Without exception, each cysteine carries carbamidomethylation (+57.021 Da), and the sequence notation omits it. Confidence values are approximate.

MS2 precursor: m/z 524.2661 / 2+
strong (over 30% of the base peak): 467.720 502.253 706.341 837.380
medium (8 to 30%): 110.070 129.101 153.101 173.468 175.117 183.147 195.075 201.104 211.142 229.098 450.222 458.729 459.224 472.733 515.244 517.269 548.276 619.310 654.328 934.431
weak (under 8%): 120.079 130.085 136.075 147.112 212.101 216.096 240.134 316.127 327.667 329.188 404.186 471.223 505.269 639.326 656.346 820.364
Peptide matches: {"IPMSNTGTAR": "99%"}
Modifications: none
Chemical formula: C42H74N14O15S
Bond coverage: 6 of 9
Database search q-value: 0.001
Stretches of unproven order: T6-A9
Matched peaks:
- y1, 175.117
- a2, 183.147
- internal PM-CO, 201.104
- b2, 211.142
- internal NT, 216.096
- internal PM, 229.098
- internal PMS, 316.127
- y3-H2O, 329.188
- y9++, 467.720
- y5, 505.269
- y6, 619.310
- y7, 706.341
- y8, 837.380
- y9, 934.431

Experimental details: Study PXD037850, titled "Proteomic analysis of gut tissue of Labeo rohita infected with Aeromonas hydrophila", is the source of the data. organism=Labeo rohita. Experimental condition: material: intestine tissue; treatment: vehicle (PBS injection); time: 48 hours post infection. Digestion of the proteins employed trypsin. Precursors were fragmented using HCD; instrument: Orbitrap Fusion.